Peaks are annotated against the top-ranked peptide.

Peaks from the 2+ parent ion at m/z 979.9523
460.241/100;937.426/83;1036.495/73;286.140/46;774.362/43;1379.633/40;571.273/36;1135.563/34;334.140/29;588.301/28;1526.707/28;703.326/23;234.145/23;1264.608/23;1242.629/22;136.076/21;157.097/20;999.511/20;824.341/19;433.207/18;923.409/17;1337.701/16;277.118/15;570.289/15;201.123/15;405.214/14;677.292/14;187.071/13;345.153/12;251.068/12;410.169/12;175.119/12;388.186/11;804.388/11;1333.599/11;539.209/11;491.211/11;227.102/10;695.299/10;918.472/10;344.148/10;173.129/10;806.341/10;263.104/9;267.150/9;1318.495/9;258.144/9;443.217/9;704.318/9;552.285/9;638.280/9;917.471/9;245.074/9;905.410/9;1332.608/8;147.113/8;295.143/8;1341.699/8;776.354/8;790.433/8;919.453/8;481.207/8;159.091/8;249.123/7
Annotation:
147.113 y1
234.145 y2
460.241 y4
588.301 y5
703.326 y6
774.362 y7
937.426 y8
1036.495 y9
1135.563 y10
1264.608 y11
1379.633 y12
1526.707 y13
157.097 b2
286.140 b3
433.207 b4
695.299 b6
824.341 b7
923.409 b8
443.217 y4-NH3
570.289 y5-H2O
571.273 y5-NH3
677.292 b6-H2O
806.341 b7-H2O
905.410 b8-H2O
258.144 a3
405.214 a4
187.071 internal-GE
227.102 internal-PE
245.074 internal-DE
249.123 internal-EF-CO
263.104 internal-FD
267.150 internal-FF-CO
277.118 internal-EF
295.143 internal-FF
334.140 internal-GEF
344.148 internal-DEV
410.169 internal-FFD
481.207 internal-GEFF
491.211 internal-FDEV
136.076 imm(Y)
Candidate peptides: {"VGEFFDEVVYADQPESK": "99%"}
Modifications: none
Matched intensity: 78%
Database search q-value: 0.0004
Precursor neutral mass: 1957.890 Da

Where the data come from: Material from Pocillopora acuta was analysed. Recorded for this sample: material: whole larvae (pool of 10); time: planula larva. The sample was digested using trypsin. The instrument in this experiment was Q Exactive HF; ions were fragmented by HCD.